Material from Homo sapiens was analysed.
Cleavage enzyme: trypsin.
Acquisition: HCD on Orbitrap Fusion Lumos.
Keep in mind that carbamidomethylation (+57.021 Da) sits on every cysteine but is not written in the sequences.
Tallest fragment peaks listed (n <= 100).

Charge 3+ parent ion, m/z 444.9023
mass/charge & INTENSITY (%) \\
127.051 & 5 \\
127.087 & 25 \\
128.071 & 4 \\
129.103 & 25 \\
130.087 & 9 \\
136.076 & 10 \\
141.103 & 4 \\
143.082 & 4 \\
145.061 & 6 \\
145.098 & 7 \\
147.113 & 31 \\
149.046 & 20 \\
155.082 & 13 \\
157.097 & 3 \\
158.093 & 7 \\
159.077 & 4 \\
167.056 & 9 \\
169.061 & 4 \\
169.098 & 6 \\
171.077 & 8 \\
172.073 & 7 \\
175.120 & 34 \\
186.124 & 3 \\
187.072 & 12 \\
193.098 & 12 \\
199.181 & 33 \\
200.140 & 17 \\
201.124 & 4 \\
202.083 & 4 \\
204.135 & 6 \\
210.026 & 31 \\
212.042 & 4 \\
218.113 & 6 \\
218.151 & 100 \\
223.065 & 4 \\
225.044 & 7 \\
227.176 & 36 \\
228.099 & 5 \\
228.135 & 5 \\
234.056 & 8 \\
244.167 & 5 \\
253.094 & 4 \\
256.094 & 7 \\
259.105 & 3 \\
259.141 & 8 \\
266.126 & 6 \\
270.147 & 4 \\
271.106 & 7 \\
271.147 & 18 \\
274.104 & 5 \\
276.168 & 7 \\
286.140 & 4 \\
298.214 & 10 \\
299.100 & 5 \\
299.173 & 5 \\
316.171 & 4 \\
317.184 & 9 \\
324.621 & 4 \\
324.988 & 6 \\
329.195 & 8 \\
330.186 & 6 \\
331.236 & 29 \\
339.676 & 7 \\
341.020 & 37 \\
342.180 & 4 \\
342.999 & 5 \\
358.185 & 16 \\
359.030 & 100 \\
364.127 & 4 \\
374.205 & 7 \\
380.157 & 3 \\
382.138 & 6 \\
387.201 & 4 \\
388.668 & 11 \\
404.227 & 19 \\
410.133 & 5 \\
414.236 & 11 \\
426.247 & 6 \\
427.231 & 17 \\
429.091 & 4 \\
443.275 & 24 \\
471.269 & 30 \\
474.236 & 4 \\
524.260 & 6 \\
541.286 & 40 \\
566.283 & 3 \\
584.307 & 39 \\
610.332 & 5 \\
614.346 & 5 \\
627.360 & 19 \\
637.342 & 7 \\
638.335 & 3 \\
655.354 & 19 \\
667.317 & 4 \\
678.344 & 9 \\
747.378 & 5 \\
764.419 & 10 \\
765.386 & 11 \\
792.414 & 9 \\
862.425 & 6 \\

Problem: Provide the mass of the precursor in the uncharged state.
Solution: From (m/z − 1.00728) × 3 we get 1331.685 Da.

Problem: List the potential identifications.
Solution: RGGSLPSHHQTR
Certainty: 99%

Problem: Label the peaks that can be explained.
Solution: 158.093 [y1-NH3]; 175.120 [y1]; 202.083 [int. GGS]; 259.141 [y2-NH3]; 276.168 [y2]; 339.676 [y5^2+]; 358.185 [b4]; 387.201 [y3-NH3]; 404.227 [y3]; 443.275 [a5]; 471.269 [b5]; 524.260 [y4-NH3]; 541.286 [y4]; 627.360 [a7]; 637.342 [b7-H2O]; 638.335 [b7-NH3]; 655.354 [b7]; 678.344 [y5]; 764.419 [a8]; 792.414 [b8]; 862.425 [y7]

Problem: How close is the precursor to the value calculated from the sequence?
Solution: The m/z should be 444.9008 in theory, so the error is +3.3 ppm.